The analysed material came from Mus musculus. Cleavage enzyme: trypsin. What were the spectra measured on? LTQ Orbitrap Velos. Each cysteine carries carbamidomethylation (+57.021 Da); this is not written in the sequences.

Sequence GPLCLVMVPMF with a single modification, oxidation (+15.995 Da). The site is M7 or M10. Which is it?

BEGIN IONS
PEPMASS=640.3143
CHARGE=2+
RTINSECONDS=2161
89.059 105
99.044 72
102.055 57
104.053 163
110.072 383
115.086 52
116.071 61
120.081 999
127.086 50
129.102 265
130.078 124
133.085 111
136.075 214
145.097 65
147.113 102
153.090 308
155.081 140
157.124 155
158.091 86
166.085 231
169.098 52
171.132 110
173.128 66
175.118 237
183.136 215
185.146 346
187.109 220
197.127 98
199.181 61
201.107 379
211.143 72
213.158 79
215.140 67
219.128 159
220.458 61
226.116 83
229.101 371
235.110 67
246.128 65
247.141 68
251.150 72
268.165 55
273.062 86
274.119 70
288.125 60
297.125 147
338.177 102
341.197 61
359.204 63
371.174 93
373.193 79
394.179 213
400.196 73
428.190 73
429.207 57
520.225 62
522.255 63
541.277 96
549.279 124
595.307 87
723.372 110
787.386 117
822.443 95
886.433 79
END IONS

Judged by y_2 at 297.125, y_3 at 394.179 and b_7 at 787.386, the fit is to M7 and not to M10. Result: site M7, GPLCLVM[+15.9949]VPMF.

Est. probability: 99%
Interpreted peaks: imm(M) 104.053 | imm(F) 120.081 | a_2 127.086 | b_2 155.081 | y_1 166.085 | b_3 268.165 | y_2 297.125 | internal-PLC 371.174 | y_3 394.179 | b_4 428.190 | internal-CLVM[+15.9949] 520.225 | b_5 541.277 | b_7 787.386